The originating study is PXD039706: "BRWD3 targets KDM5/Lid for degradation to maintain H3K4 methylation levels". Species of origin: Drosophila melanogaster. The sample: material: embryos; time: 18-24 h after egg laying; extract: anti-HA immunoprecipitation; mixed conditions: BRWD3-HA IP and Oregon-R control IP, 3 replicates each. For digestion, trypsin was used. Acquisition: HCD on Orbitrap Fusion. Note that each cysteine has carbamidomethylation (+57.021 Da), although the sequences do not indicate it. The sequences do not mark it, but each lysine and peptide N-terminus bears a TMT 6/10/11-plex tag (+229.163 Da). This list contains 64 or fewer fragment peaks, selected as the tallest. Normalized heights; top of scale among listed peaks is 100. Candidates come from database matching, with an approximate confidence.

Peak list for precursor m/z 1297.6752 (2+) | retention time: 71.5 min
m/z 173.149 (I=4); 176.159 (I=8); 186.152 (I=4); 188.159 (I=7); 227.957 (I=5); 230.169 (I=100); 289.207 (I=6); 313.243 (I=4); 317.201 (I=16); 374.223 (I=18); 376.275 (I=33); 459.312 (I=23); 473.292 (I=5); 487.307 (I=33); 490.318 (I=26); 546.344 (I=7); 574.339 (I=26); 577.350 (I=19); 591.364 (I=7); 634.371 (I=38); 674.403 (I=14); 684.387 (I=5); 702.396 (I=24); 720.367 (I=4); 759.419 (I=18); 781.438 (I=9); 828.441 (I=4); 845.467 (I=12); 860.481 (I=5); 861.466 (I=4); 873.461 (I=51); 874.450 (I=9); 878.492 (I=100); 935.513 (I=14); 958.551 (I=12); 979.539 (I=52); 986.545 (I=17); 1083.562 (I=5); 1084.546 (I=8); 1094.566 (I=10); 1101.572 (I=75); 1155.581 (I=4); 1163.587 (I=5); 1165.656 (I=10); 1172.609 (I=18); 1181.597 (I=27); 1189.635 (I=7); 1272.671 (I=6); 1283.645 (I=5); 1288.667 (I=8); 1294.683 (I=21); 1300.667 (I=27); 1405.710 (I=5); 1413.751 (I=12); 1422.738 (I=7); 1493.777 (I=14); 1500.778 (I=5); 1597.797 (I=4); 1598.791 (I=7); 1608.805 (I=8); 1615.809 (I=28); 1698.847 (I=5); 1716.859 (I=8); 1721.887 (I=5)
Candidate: SGLSQGNIDAQLSDTPFGSNK (confident, 99%)
Modifications: only the fixed ones | Theoretical neutral mass: 2593.3390 Da | Precursor error: -1.2 ppm | Explained intensity: 92% | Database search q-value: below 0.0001 | From protein: Apolipophorins (apolpp, Q9V496) | Location: 1555-1575 | Organism: Drosophila melanogaster | Residues whose order the peaks leave open: none
What each peak is:
y1: 376.275
y2: 490.318
y3: 577.350
y4: 634.371
y5: 781.438
y6: 878.492
y7: 979.539
y8: 1094.566
y9: 1181.597
y10: 1294.683
y11: 1422.738
y12: 1493.777
y13: 1608.805
y14: 1721.887
b1: 317.201
b2: 374.223
b3: 487.307
b4: 574.339
b5: 702.396
b6: 759.419
b7: 873.461
b8: 986.545
b9: 1101.572
b10: 1172.609
b11: 1300.667
b12: 1413.751
b13: 1500.778
b14: 1615.809
b15: 1716.859
y2-NH3: 473.292
y6-H2O: 860.481
y9-H2O: 1163.587
y11-NH3: 1405.710
b5-H2O: 684.387
b9-H2O: 1083.562
b9-NH3: 1084.546
b10-NH3: 1155.581
b11-NH3: 1283.645
b14-H2O: 1597.797
b14-NH3: 1598.791
b15-H2O: 1698.847
a1: 289.207
a3: 459.312
a4: 546.344
a5: 674.403
a7: 845.467
a8: 958.551
a11: 1272.671
parent-H2O++: 1288.667
cleaved tag: 230.169